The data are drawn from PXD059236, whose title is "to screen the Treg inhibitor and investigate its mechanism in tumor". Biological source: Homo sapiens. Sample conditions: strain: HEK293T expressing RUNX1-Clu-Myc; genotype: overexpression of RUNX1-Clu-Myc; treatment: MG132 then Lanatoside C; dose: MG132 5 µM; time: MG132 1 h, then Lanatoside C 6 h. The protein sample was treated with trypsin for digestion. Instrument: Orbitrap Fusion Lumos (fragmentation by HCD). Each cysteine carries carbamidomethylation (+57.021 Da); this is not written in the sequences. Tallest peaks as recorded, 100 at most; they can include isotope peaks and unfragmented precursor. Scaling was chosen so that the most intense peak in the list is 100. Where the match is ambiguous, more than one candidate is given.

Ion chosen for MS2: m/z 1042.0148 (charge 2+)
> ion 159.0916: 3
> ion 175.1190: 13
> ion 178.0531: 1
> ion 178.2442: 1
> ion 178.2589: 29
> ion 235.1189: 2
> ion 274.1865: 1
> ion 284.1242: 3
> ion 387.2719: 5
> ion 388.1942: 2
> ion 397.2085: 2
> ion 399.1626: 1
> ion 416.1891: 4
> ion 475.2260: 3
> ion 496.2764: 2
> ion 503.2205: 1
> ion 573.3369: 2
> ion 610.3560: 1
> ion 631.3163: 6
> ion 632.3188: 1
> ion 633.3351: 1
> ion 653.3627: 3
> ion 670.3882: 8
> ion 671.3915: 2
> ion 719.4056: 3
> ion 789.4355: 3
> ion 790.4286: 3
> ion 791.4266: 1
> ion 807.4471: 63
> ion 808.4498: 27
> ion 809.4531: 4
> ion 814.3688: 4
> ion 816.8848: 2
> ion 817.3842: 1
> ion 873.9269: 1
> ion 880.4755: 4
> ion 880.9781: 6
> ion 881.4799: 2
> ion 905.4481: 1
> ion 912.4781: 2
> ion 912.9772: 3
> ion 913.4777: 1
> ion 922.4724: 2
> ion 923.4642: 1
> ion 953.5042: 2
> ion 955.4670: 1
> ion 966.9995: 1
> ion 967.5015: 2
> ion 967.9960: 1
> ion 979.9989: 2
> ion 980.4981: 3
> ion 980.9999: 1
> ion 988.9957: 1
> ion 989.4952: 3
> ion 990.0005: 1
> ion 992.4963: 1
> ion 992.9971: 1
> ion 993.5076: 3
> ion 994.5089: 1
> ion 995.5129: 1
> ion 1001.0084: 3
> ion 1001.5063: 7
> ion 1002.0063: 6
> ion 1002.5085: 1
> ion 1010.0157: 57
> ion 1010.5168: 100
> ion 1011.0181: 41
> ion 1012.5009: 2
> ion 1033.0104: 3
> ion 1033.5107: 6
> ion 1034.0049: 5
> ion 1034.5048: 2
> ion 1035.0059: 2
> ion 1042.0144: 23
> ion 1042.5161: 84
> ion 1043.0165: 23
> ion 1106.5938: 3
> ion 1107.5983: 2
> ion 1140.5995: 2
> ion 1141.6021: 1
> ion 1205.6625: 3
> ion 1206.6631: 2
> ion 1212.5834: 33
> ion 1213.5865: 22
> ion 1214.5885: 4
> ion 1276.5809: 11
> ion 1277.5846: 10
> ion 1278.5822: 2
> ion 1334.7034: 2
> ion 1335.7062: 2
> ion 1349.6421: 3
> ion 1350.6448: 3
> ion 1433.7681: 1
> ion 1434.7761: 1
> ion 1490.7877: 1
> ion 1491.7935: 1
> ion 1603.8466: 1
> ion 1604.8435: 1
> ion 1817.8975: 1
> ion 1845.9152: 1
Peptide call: SGDRSM[Oxidation]VEVLADHPGELVR [0.99]
PTMs: oxidation on M6
Elemental formula: C86H143N27O31S
Theoretical neutral mass: 2082.0164 Da
Matched intensity: 72%
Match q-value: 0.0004
Precursor neutral mass: 2082.015 Da
Order taken from the database: S1-D3, G15-E16
Assignments:
y1+	175.1190
y2+	274.1865
PGE internal	284.1242
y3+	387.2719
a4+	388.1942
PGEL internal	397.2085
b4-NH3+	399.1626
b4+	416.1891
a5+	475.2260
PGELV internal	496.2764
b5+	503.2205
y5+	573.3369
y6-NH3+	653.3627
y6+	670.3882
y6+ iso1	671.3915
y7-H2O+	789.4355
y7+	807.4471
y7+ iso1	808.4498
y7+ iso2	809.4531
b8-CH4SO+	814.3688
y16-CH4SO++	880.4755
y16-CH4SO++ iso1	880.9781
y16-CH4SO++ iso2	881.4799
y8-NH3+	905.4481
y16++	912.4781
y16++ iso1	912.9772
y16++ iso2	913.4777
y8+	922.4724
y18-H2O++	989.4952
y18-H2O++ iso1	990.0005
y9+	993.5076
y9+ iso1	994.5089
y9+ iso2	995.5129
precursor-CH4SO++	1010.0157
precursor-CH4SO++ iso1	1010.5168
precursor-CH4SO++ iso2	1011.0181
precursor-H2O++	1033.0104
precursor-NH3++	1033.5107
precursor-NH3++ iso1	1034.0049
precursor-NH3++ iso2	1034.5048
precursor-NH3++ iso3	1035.0059
precursor++	1042.0144
y10+	1106.5938
y10+ iso1	1107.5983
y11+	1205.6625
y11+ iso1	1206.6631
b12-CH4SO+	1212.5834
b12-CH4SO+ iso1	1213.5865
b12-CH4SO+ iso2	1214.5885
b12+	1276.5809
b12+ iso1	1277.5846
b12+ iso2	1278.5822
y12+	1334.7034
y12+ iso1	1335.7062
b13-CH4SO+	1349.6421
b13-CH4SO+ iso1	1350.6448
y13+	1433.7681
y13+ iso1	1434.7761
y15-CH4SO+	1603.8466
y15-CH4SO+ iso1	1604.8435